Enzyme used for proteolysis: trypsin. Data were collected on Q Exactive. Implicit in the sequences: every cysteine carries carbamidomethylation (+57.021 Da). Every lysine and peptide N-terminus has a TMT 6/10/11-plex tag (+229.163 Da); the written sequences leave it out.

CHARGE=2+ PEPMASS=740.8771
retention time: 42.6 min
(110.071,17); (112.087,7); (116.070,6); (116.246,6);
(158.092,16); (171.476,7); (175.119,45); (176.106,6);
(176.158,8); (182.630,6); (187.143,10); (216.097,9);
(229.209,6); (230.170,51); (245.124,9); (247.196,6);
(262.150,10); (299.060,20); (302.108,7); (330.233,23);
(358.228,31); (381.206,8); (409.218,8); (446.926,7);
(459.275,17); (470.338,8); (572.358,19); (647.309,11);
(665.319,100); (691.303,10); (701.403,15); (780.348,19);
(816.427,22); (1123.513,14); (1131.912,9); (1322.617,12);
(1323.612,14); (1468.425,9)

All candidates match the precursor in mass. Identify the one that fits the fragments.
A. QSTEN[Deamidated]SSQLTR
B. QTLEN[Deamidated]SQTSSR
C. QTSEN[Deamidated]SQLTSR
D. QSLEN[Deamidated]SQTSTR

B, QTLEN[Deamidated]SQTSSR.

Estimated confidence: near certain
Labelled peaks: 665.32: y6 | 230.17: whole tag | 175.12: y1 | 358.23: b1 | 330.23: a1 | 816.43: b5 | 572.36: b3 | 780.35: y7 | 459.28: b2 | 158.09: y1-17 | 701.40: b4 | 1123.51: y10 | 647.31: y6-18 | 262.15: y2 | 245.12: y2-17 | 216.10: SQ internal | 112.09: imm(R-17)